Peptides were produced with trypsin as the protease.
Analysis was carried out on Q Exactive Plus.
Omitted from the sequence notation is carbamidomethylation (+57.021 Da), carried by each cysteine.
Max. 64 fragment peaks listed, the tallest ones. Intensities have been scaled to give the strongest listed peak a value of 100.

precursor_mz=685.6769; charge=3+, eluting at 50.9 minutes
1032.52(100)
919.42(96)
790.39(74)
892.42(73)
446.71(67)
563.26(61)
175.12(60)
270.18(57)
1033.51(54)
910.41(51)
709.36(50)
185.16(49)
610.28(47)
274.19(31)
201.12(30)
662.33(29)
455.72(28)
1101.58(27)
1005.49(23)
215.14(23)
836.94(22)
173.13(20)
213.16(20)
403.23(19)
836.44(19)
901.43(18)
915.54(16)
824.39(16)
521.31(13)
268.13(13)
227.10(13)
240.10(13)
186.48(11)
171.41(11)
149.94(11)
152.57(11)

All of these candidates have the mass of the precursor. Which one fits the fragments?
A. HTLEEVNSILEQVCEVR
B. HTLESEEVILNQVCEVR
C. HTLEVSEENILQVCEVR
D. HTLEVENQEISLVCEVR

The answer is A, HTLEEVNSILEQVCEVR.

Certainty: very high, 99%
Ions assigned: 1032.52: y8, 919.42: y7, 790.39: y6, 892.42: b8-H2O, 446.71: b8-H2O++, 563.26: y4, 175.12: y1, 910.41: b8, 709.36: b6, 610.28: b5, 274.19: y2, 201.12: int. SI, 662.33: y5, 455.72: b8++, 1005.49: b9-H2O, 215.14: int. TL, 173.13: int. SI-CO, 403.23: y3, 901.43: y7-H2O